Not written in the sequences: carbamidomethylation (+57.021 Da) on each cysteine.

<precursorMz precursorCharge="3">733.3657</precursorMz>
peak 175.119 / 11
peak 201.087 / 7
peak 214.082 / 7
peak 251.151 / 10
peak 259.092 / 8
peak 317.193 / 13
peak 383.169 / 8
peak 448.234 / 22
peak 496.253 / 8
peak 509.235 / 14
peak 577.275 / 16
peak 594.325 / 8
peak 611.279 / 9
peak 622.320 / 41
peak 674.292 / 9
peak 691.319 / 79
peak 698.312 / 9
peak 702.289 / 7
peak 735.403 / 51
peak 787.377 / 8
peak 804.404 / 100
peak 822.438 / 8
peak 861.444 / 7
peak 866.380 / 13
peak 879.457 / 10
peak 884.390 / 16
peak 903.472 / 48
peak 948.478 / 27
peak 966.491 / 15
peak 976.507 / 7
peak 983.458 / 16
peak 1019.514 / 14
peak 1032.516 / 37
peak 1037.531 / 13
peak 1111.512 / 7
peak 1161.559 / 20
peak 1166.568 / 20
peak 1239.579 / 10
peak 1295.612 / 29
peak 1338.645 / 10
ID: LHEELISGSAEEVLNEMAAR
Match confidence: confident, 99%
Alternatives: none found
Formula: C92H152N26O34S
Theoretical neutral mass: 2197.0685 Da
Intensity explained: 83%
Bond coverage: 16 of 19
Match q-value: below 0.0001
Precursor neutral mass: 2197.075 Da
Order not fixed by the main ion series: L1-H2
Assigned peaks: [(175.119, "y1"), (201.087, "internal-AE"), (251.151, "b2"), (259.092, "internal-EE"), (317.193, "y3"), (448.234, "y4"), (509.235, "b4"), (577.275, "y5"), (594.325, "a5"), (622.320, "b5"), (674.292, "y6-NH3"), (691.319, "y6"), (735.403, "b6"), (787.377, "y7-NH3"), (804.404, "y7"), (822.438, "b7"), (861.444, "b8-H2O"), (879.457, "b8"), (903.472, "y8"), (948.478, "b9-H2O"), (966.491, "b9"), (1019.514, "b10-H2O"), (1032.516, "y9"), (1037.531, "b10"), (1161.559, "y10"), (1166.568, "b11"), (1295.612, "b12")]

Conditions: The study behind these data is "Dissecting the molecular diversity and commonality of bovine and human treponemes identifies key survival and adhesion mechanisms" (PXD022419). Proteolytic enzyme: trypsin. Tandem mass spectra were obtained on Q Exactive.